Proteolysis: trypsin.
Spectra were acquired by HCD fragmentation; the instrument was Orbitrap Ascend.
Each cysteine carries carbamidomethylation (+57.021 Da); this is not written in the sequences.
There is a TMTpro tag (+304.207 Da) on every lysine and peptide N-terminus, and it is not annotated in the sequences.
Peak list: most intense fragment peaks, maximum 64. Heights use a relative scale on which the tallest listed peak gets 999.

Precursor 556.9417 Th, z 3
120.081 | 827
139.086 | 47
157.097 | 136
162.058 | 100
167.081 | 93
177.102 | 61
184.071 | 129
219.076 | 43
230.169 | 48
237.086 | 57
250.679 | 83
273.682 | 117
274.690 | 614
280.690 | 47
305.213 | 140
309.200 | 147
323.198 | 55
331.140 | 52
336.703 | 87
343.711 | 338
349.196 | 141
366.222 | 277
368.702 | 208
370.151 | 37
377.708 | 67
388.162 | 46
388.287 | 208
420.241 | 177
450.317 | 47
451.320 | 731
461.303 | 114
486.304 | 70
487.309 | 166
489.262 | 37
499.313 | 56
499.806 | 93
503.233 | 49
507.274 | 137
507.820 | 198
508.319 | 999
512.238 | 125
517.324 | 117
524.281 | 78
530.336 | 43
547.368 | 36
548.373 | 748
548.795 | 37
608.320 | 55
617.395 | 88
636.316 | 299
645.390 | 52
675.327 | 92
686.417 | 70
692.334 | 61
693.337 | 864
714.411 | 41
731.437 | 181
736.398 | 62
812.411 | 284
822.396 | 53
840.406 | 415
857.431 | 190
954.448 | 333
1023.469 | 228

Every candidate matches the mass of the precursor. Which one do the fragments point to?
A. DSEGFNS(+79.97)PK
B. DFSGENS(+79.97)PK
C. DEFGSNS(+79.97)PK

DSEGFNS(+79.97)PK, labeled A. For the b and y ions, the match counts are 9 for A, 6 for B and 6 for C.

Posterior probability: 0.99
Interpreted peaks: y1 +K (451.320), y2 +P (548.373), y2^2+ (274.690), b1 +D (420.241), b2 +S (507.274), b3 +E (636.316), b4 +G (693.337), b5 +F (840.406), b6 +N (954.448), y3-98 (617.395), y3-98^2+ (309.200), y4-98 (731.437), y4-98^2+ (366.222), b2-18 (489.262), b4-18 (675.327), b5-18 (822.396), b7-98 (1023.469), a3 (608.320), a5 (812.411), p-98^3+ (524.281), Imm-F (120.081), cleaved tag (305.213)